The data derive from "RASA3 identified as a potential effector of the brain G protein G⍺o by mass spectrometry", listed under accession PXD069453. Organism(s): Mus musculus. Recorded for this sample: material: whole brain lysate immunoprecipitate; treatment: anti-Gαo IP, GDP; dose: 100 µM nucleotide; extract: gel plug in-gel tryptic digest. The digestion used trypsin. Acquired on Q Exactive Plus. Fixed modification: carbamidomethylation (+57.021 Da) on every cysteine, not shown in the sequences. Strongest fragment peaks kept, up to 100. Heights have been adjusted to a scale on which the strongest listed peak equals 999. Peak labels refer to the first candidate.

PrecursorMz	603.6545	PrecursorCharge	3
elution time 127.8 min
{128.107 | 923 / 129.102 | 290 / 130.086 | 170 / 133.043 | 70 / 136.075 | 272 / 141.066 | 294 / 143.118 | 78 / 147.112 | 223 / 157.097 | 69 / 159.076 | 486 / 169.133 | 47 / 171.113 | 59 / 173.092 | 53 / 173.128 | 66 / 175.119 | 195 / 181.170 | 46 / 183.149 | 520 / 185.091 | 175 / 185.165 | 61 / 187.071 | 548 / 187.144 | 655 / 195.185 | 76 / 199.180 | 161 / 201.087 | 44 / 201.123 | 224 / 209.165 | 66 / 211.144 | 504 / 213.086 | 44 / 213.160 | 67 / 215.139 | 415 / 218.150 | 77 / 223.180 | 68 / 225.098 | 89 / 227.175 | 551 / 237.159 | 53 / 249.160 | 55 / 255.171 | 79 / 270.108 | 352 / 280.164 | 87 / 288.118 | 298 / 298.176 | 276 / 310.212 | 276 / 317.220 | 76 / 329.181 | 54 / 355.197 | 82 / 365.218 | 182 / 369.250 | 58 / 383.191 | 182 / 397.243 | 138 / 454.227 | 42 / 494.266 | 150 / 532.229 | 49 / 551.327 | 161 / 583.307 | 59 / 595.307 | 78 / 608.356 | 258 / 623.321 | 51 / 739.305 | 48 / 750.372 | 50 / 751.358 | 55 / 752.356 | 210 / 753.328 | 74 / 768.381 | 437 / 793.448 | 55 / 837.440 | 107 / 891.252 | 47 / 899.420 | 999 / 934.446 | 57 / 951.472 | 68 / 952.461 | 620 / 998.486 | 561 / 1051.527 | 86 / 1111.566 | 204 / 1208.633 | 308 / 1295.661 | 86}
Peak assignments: 147.112 y1, 317.220 y3, 551.327 y5, 608.356 y6, 768.381 y7, 899.420 y8, 998.486 y9, 1111.566 y10, 1208.633 y11, 1295.661 y12, 187.071 b2, 288.118 b3, 129.102 y1-H2O, 130.086 y1-NH3, 751.358 y7-NH3, 270.108 b3-H2O, 383.191 b4-H2O, 583.307 b6-H2O, 793.448 b8-H2O, 159.076 a2, 280.164 internal-LSP-H2O, 298.176 internal-LSP, 310.212 internal-PLV, 397.243 internal-SPLV, 133.043 imm. C(cam)
Likeliest peptide: GETLLSPLVMCGPHGLK
Assignment confidence: very likely, 90%
Modified residues: only the fixed ones
Calculated mass: 1807.9325 Da
Explained intensity: 45%
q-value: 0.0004
Species: Mus musculus
Precursor neutral mass: 1807.942 Da
Residues the ladder does not order: G1-E2, P13-H14, G15-L16